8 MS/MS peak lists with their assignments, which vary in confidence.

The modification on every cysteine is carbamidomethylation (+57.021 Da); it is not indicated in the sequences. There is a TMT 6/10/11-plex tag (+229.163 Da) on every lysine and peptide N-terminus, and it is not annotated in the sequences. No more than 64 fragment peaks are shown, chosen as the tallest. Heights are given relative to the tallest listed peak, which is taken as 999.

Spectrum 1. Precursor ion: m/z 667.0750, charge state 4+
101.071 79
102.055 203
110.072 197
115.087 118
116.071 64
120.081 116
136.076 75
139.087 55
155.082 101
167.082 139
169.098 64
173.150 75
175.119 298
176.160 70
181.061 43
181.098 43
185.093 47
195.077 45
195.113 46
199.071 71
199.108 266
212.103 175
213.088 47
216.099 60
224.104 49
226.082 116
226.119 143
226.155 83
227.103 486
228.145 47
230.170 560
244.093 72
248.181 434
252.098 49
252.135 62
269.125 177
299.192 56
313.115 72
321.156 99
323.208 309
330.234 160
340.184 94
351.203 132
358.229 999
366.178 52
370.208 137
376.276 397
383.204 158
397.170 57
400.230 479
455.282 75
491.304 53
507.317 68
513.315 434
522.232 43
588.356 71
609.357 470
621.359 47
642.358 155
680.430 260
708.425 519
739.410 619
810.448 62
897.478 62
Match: QPPGVPNGPSS[Phospho]PTNESAPELPQR (0.70); alternatively QPPGVPNGPS[Phospho]SPTNESAPELPQR (0.15); alternatively QPPGVPNGPSSPT[Phospho]NESAPELPQR (0.10); alternatively QPPGVPNGPSSPTNES[Phospho]APELPQR (0.05)
These differ only in where the modification sits.
Peak annotations (best match): y(1) +R 175.119 | y(3) +PQ 400.230 | y(4) +L 513.315 | y(5) +E 642.358 | y(6) +P 739.410 | y(6)^2+ 370.208 | y(7) +A 810.448 | y(8) +S 897.478 | b(1) +Q 358.229 | b(2) +P 455.282 | b(4) +PG 609.357 | b(5) +V 708.425 | y(3)-NH3 383.204 | a(1) 330.234 | a(5) 680.430 | PG internal 155.082 | PS-H2O internal 167.082 | AP internal 169.098 | PT-H2O internal 181.098 | PS internal 185.093 | PP internal 195.113 | PT internal 199.108 | PN internal 212.103 | TN internal 216.099 | NE-H2O internal 226.082 | PQ internal 226.119 | PE internal 227.103 | NE internal 244.093 | PPG internal 252.135 | PNG internal 269.125 | PEL internal 340.184 | PPGV internal 351.203 | PNGP internal 366.178 | immonium Q 101.071 | immonium E 102.055 | cleaved tag 230.170

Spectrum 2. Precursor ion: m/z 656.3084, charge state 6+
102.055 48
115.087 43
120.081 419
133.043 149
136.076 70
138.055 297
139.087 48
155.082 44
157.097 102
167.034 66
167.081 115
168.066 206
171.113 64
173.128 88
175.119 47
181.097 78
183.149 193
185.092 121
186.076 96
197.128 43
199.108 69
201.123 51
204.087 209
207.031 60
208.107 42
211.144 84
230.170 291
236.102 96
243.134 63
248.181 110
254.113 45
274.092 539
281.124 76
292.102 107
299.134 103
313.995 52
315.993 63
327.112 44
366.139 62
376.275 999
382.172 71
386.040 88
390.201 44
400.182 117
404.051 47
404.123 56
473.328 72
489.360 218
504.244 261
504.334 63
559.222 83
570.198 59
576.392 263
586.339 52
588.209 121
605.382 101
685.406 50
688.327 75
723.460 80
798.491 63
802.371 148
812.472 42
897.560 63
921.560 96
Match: not identified

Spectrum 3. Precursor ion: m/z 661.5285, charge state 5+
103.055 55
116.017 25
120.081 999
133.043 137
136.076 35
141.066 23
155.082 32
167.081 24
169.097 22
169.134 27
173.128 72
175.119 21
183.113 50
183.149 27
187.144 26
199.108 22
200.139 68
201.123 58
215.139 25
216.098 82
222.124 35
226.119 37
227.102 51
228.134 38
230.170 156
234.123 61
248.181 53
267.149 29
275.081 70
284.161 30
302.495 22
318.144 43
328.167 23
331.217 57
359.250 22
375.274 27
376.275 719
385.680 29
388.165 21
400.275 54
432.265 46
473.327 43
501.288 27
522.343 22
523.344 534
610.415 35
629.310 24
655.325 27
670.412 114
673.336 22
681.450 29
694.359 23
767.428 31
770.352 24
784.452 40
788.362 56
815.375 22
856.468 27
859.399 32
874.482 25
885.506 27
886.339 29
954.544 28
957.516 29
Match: no peptide assigned

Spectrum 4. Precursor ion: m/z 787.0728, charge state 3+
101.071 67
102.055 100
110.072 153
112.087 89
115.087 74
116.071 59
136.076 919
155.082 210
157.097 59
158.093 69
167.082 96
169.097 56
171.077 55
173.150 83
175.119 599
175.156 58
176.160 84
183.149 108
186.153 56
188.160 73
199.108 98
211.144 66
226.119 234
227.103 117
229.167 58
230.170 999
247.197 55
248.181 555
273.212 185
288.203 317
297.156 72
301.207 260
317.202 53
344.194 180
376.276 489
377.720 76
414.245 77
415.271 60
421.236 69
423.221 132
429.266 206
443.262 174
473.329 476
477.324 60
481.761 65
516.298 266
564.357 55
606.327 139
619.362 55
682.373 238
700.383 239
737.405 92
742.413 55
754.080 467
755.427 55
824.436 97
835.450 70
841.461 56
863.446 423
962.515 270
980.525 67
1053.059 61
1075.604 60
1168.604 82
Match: unassigned

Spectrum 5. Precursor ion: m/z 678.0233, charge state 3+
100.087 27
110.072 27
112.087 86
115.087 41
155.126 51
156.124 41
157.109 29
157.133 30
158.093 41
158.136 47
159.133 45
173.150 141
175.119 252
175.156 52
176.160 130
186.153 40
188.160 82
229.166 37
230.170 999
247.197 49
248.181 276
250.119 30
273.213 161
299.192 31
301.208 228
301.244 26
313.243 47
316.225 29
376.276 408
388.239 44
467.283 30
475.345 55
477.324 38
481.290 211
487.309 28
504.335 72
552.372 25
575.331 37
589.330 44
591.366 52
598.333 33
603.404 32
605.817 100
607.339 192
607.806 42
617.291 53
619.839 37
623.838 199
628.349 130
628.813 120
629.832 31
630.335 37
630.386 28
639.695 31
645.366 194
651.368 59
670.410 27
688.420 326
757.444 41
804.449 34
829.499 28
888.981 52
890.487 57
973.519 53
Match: ASTKDSES[Phospho]PSQK (0.98)
Modified residues: phosphorylation on S8
Molecular formula: C74[13C]12H146N18[15N]3O32P
Intensity explained: 51%
Peak annotations: y(1) +K 376.276 | y(2) +Q 504.335 | y(3) +S 591.366 | y(4) +P 688.420 | b(1) +A 301.208 | b(2) +S 388.239 | b(5)^2+ +TKD 481.290 | b(7)^2+ +SE 589.330 | y(2)-NH3 487.309 | y(4)-H2O 670.410 | y(5)-H3PO4 757.444 | y(7)-H3PO4 973.519 | b(8)-H3PO4^2+ 623.838 | a(1) 273.213 | p-H3PO4^3+ 645.366 | cleaved tag 230.170

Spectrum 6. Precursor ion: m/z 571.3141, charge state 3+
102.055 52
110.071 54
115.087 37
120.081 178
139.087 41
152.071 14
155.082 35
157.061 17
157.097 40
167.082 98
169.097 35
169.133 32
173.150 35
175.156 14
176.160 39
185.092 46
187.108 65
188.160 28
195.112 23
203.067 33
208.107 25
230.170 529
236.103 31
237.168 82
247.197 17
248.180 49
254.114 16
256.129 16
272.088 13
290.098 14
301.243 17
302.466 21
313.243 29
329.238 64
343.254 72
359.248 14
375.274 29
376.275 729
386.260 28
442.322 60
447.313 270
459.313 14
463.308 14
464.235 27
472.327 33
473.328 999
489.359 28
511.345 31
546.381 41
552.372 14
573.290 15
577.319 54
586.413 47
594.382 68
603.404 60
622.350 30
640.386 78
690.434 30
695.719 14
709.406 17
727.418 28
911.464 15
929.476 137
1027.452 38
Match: unidentified

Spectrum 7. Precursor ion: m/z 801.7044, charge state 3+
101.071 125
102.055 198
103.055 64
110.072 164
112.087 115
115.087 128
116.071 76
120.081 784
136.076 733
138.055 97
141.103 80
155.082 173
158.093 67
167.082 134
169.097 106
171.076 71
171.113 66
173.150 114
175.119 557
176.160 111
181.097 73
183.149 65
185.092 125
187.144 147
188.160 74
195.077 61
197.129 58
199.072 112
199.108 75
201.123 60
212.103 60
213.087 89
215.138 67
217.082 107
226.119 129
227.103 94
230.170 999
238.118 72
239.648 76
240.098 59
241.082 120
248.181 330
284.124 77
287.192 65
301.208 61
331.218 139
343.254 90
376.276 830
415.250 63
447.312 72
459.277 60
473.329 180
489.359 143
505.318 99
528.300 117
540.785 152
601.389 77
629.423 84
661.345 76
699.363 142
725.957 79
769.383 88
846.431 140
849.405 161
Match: no reliable match

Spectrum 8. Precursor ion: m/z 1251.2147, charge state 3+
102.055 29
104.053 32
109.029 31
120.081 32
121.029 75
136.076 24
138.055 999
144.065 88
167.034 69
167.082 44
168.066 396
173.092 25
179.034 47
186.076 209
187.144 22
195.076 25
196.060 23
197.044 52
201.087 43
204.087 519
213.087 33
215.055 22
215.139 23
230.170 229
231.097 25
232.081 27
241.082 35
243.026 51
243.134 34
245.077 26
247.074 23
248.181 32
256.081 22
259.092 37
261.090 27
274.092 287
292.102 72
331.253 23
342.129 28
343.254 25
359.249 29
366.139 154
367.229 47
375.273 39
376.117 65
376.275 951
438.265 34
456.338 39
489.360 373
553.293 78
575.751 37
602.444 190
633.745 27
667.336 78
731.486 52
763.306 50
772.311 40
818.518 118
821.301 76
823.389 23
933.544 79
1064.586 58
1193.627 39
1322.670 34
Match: unknown

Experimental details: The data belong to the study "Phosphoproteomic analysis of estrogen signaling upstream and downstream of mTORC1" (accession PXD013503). The sample was obtained from Homo sapiens. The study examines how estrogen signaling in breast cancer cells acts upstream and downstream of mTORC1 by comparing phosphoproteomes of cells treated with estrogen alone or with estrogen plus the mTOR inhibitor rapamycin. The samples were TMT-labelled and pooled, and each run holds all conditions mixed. Measurements were performed with Q Exactive as the instrument.